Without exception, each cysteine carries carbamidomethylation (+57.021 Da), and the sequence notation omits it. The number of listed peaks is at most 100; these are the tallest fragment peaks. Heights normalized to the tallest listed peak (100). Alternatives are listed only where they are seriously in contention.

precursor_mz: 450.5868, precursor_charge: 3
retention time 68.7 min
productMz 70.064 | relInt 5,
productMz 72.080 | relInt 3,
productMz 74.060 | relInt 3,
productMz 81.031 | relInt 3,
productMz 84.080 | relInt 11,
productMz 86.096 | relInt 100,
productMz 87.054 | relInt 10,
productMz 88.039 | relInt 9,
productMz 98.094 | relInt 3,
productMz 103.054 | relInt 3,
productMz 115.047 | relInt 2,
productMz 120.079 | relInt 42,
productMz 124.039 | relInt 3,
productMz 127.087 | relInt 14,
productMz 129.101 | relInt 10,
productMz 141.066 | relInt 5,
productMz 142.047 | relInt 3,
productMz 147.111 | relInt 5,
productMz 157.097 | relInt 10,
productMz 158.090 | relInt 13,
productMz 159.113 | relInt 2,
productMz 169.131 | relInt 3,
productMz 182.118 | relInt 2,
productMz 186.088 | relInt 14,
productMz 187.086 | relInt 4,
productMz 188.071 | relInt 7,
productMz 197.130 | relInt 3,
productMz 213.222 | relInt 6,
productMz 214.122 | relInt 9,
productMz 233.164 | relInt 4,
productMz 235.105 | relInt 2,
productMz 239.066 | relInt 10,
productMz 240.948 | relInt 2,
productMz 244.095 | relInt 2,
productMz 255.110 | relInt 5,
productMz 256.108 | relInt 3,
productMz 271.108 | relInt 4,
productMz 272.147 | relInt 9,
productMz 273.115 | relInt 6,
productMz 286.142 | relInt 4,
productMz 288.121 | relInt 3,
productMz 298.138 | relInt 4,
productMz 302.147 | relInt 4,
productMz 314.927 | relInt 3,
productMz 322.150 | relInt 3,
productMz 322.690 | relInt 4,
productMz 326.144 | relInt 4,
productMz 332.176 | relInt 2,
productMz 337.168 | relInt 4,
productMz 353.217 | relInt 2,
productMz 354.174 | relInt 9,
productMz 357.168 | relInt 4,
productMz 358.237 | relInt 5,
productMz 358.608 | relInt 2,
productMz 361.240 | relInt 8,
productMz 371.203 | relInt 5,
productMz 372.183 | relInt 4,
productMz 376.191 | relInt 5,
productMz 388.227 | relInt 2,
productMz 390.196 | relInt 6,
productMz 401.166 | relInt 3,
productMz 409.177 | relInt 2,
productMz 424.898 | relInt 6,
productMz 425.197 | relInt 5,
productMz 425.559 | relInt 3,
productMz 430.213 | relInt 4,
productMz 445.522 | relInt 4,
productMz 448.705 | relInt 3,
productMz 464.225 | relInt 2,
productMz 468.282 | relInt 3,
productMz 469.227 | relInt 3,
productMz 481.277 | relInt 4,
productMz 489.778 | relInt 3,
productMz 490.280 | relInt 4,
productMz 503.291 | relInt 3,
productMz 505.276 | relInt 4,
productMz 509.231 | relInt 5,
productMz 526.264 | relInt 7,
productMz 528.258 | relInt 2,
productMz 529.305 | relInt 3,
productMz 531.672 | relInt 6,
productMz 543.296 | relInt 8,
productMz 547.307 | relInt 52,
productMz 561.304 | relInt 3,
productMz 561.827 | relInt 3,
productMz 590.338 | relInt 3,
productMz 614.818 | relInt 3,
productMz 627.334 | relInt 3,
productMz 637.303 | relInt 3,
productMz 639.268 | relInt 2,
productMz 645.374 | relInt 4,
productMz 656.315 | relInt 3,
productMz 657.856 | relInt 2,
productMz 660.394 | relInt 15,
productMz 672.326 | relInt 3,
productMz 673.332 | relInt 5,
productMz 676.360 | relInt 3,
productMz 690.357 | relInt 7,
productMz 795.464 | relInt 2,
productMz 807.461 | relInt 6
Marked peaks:
147.111  y1
74.060  y1++
361.240  y3
490.280  y4
547.307  y5
660.394  y6
807.461  y7
489.778  y8++
186.088  b2
273.115  b3
372.183  b4
543.296  b5
272.147  b5++
690.357  b6
129.101  y1-H2O
529.305  y5-H2O
481.277  y8-NH3++
255.110  b3-H2O
354.174  b4-H2O
526.264  b5-NH3
673.332  b6-NH3
337.168  b6-NH3++
87.054  a1
158.090  a2
505.276  int(SVK(+43.01)F)
72.080  V immonium
84.080  K-NH3 immonium
86.096  L/I immonium
120.079  F immonium
Rank 1: NASVK(+43.01)FLGETLK, 90%
Modified residues: carbamylation on K5; Molecular formula: C60H100N16O19; Precursor mass error: +2.6 ppm; Matched intensity: 57%; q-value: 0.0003; Protein: A-type ATP synthase subunit B (atpB, I3R1D2); Location: 65-76; Organism: Haloferax mediterranei

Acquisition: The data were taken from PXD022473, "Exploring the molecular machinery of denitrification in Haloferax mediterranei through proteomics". Organism of origin: Haloferax mediterranei ATCC 33500. Membrane pellet solubilised with Triton X-100, enriched by DEAE-Sepharose then Q-Sepharose; TCA precipitation, reduction, alkylation, trypsin in-solution digestion, C18 desalting; Agilent 1290 LC with AdvanceBio peptide mapping column, 6550 QTOF, positive ESI, Auto MS/MS top 20. Proteins were subjected to digestion with trypsin. Frag. method: CID.